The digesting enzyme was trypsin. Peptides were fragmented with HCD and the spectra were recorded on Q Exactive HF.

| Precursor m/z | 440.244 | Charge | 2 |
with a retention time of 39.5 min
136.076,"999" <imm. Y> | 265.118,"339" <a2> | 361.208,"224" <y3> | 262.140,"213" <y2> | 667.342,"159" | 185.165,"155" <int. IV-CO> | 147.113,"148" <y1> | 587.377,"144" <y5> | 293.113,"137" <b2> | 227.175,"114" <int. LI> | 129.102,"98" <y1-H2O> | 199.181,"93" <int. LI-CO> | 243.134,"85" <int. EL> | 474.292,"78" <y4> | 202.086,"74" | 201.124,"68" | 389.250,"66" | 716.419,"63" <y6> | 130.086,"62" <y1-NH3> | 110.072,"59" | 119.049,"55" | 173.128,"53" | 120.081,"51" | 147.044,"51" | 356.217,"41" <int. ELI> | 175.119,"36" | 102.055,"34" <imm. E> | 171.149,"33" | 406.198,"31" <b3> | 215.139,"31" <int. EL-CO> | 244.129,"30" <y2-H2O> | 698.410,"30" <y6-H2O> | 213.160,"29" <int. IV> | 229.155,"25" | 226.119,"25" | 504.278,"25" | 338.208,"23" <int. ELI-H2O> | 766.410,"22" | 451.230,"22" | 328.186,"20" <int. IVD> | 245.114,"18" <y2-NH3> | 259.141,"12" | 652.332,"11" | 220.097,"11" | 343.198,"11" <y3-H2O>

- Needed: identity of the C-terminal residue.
  Lysine, symbol K.

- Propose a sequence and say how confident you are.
  YELIVDK
Certainty: very strong
Could also be: n/a

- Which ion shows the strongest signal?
  m/z 136.076 corresponds to imm. Y, i.e. the immonium ion of tyrosine.

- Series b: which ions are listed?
  b2 and b3.

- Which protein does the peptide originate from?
  Laminin subunit alpha-4 (LAMA4, Q16363), residues 1324 to 1330.